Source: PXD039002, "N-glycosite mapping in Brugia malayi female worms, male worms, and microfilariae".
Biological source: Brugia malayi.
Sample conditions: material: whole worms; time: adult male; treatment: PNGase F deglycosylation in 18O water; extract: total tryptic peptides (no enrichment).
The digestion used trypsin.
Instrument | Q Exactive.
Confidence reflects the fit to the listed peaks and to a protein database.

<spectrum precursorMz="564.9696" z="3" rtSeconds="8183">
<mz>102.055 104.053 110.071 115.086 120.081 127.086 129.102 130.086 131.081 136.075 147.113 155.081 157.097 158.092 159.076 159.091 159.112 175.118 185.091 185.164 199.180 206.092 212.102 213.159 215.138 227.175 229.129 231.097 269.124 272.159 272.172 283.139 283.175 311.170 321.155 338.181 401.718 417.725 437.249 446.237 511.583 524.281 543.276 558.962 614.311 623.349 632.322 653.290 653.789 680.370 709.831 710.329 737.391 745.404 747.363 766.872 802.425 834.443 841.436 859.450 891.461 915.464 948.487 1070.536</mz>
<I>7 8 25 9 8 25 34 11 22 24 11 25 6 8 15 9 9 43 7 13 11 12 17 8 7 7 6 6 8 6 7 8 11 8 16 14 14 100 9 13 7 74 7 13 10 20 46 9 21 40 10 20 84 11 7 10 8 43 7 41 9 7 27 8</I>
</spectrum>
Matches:
#1 KTETTALGGPGGVSVYR - 0.99
Modified residues: none
Formula: C73H121N21O25
Calculated monoisotopic mass: 1691.8842 Da
Error: +1.6 ppm
Matched intensity: 72%
Cleavages seen: 11 of 16
Source protein: Calponin-homology (CH) domain-containing protein (Bm7639, A0A4E9FH07)
Position in protein: 2377-2393
Taxon: Brugia malayi
Order taken from the database: K1-A6
What each peak is:
102.055	immonium E
127.086	int. GP-CO
129.102	int. GV-CO
136.075	immonium Y
155.081	int. GP
157.097	int. GV
158.092	y1-NH3
175.118	y1
212.102	int. GGP
231.097	int. TE
269.124	int. GGPG
311.170	int. PGGV
321.155	y2-NH3
338.181	y2
401.718	b8++
417.725	y8++
437.249	y3
446.237	y9++
524.281	y4
543.276	b5-H2O
558.962	precursor-H2O+++
614.311	b6-H2O
623.349	y5
632.322	b6
680.370	y6
737.391	y7
745.404	b7
802.425	b8
834.443	y8
841.436	b9-H2O
859.450	b9
891.461	y9
948.487	y10
1070.536	b12